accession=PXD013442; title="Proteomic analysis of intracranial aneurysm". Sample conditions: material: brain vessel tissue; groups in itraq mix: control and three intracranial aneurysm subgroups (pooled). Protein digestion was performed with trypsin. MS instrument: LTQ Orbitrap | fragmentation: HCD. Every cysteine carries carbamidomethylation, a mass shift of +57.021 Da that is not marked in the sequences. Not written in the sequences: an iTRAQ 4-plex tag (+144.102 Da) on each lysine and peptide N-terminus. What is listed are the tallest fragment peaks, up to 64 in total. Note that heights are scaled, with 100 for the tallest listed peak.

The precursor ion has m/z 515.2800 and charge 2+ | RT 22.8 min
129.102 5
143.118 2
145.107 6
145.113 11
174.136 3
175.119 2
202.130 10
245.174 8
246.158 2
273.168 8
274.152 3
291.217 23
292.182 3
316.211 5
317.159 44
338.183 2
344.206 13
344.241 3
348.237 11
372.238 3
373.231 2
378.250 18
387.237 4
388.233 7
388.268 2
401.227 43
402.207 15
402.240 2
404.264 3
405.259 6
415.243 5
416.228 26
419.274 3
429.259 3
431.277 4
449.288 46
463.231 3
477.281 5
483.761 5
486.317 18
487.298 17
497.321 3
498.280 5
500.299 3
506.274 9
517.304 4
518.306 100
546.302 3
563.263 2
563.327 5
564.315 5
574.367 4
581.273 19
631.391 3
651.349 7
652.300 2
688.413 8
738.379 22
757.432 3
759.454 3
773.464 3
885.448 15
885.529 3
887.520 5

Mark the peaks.
291.217 (y(1)), 378.250 (y(2)), 449.288 (y(3)), 564.315 (y(4)), 651.349 (y(5)), 738.379 (y(6)), 292.182 (b(1)), 581.273 (b(4)), 431.277 (y(3)-18), 546.302 (y(4)-18), 563.263 (b(4)-18), 506.274 (prec-18^2)

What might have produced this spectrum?
FSSDASK (strong, 90%)

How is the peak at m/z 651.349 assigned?
m/z 651.349, ion y(5), the last 5 residues (SDASK), charge 1+.

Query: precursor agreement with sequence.
Theoretical m/z 515.2764; mass error +7.0 ppm.

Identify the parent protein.
Filamin-C (FLNC, Q14315), residues 2631 to 2637.